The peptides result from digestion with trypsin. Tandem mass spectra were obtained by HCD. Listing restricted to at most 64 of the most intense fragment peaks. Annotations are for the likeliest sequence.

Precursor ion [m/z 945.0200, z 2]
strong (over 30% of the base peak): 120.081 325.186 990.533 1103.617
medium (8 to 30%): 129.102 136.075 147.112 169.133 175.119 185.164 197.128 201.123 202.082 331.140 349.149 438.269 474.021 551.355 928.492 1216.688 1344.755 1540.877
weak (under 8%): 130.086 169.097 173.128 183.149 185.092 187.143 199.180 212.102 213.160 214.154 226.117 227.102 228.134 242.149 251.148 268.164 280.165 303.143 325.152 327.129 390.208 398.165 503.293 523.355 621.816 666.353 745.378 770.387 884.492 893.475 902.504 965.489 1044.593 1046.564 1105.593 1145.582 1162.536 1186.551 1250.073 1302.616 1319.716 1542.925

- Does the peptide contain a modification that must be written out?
  Yes - carbamylation on the N-terminus.

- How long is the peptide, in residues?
  A total of 17 residues.

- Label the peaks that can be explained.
  990.533: y9
325.186: internal PVQ
120.081: immonium F
1103.617: y10
1540.877: y14
438.269: internal PVQI
1216.688: y11
1344.755: y12
136.075: immonium Y
169.133: internal PV-CO
175.119: y1
197.128: internal PV
551.355: internal PVQIL
331.140: b3-H2O
349.149: b3
202.082: b2
666.353: y6
390.208: y4
214.154: internal QI-CO
242.149: internal QI
503.293: y5
228.134: internal VQ
893.475: y8
212.102: internal PN

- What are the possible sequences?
  (carb)-ASFPVQILPNLYLGSAR [highly likely, 90%]

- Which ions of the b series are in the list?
  b2 and b3.

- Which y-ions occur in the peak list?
  y1, y4, y5, y6, y8, y9, y10, y11, y12 and y14.

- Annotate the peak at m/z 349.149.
  At m/z 349.149 the ion is b3, which denotes the first 3 residues (ASF), charge 1+.